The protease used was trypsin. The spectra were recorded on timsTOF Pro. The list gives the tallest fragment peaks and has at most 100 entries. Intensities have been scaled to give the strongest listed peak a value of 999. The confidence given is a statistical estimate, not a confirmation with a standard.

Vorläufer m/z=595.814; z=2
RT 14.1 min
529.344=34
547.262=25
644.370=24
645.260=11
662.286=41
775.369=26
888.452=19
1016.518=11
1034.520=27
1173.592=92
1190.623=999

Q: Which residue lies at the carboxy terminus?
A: Arginine [R].

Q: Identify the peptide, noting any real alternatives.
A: RFQDDILAGR
Estimated confidence: high

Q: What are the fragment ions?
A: 1190.623 is precursor | 662.286 is b5 | 529.344 is y5 | 1034.520 is y9 | 775.369 is b6 | 547.262 is b4 | 644.370 is y6 | 888.452 is b7 | 1016.518 is b9 | 645.260 is b5-NH3

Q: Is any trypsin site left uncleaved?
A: 1, on the C-terminal side of R1.